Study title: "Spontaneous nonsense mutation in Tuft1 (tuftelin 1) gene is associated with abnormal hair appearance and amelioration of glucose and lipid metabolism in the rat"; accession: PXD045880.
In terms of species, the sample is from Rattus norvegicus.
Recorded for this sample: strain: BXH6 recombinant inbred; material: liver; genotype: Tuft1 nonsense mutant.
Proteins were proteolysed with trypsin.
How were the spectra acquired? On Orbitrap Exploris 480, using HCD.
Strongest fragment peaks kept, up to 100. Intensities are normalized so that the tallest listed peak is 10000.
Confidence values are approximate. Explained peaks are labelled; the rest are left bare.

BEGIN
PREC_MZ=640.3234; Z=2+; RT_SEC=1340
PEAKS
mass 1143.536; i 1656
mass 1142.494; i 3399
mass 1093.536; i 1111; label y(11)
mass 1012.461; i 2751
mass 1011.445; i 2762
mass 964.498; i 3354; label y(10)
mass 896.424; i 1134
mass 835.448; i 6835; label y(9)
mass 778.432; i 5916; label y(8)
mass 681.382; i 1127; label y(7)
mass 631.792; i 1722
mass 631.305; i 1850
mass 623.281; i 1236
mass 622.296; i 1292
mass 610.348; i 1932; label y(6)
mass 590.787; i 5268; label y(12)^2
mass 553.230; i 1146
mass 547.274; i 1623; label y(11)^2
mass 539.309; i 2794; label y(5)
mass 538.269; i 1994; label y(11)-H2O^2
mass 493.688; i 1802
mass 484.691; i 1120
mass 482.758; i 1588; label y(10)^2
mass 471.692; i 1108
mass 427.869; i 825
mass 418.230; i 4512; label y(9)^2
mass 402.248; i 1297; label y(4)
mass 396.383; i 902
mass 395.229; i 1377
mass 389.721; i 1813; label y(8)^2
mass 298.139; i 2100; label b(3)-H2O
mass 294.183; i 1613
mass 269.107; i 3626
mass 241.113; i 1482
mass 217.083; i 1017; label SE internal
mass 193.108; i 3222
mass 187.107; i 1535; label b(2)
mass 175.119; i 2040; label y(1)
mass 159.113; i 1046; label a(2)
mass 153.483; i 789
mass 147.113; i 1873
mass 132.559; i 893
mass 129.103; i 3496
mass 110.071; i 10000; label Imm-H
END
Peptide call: VSEEGPAAHAGVR (confidence 99%)
PTMs: none
Calculated mass: 1278.6317 Da
Error: +0.5 ppm
Bond coverage: 10 of 12
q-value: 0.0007